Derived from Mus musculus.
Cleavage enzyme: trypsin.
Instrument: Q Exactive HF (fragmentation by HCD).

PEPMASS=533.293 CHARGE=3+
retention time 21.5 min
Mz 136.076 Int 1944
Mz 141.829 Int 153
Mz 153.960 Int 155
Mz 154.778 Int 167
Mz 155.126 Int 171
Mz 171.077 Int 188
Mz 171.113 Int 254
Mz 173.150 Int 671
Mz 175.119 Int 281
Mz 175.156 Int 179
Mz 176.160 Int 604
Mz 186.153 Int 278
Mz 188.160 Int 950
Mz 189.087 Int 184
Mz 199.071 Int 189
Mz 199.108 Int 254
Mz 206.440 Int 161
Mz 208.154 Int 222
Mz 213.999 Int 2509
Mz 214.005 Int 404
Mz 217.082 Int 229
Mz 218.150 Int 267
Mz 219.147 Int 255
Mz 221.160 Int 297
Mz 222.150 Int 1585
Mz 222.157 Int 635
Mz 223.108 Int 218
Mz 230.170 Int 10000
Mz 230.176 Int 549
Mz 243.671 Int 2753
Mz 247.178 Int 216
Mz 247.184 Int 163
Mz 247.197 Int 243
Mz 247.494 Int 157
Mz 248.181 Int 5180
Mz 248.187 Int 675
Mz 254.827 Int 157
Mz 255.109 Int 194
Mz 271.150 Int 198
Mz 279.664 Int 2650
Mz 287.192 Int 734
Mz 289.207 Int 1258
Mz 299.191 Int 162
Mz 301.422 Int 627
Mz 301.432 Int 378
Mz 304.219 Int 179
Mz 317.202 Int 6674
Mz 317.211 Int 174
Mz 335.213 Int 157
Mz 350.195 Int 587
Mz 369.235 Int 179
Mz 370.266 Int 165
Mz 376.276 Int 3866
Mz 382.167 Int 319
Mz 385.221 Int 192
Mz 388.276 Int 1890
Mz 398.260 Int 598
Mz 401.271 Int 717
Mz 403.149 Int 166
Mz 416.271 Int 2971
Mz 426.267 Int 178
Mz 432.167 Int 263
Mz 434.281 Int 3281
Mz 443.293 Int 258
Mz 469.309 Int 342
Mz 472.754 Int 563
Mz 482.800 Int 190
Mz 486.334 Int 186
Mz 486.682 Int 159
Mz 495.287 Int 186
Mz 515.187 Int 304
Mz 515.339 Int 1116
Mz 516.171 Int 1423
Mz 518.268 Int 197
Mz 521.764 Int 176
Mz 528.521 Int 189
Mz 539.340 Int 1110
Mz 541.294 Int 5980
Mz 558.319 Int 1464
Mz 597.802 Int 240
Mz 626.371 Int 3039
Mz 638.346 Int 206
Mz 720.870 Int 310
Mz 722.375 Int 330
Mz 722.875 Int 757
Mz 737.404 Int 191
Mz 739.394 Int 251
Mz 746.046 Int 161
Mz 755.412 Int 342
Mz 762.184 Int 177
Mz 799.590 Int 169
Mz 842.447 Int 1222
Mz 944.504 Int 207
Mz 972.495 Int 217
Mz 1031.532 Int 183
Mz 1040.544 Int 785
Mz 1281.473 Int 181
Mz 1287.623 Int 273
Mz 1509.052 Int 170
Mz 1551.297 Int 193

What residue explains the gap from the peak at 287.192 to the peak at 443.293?
A gap of 156.101 fits arginine (R), residue mass 156.101.

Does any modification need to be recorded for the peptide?
Yes, report a TMT 6/10/11-plex tag on the N-terminus and a TMT 6/10/11-plex tag on K10.

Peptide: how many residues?
A total of 10 residues.

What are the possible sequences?
[+229.1629]-GRDPTSESYK[+229.1629] (prob. 99%)

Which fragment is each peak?
136.08 [Y immonium] | 222.15 [b2++] | 230.17 [cleaved tag] | 271.15 [b3-NH3++] | 279.66 [b3++] | 287.19 [b1+] | 376.28 [y1+] | 426.27 [b2-NH3+] | 443.29 [b2+] | 539.34 [y2+] | 541.29 [b3-NH3+] | 558.32 [b3+] | 626.37 [y3+] | 638.35 [b4-NH3+] | 737.40 [y4-H2O+] | 739.39 [b5-NH3+] | 755.41 [y4+] | 842.45 [y5+] | 944.50 [a7+] | 972.50 [b7+] | 1040.54 [y7+]

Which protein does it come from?
SUMO-activating enzyme subunit 1 (Sae1, Q9R1T2), residues 258 to 267.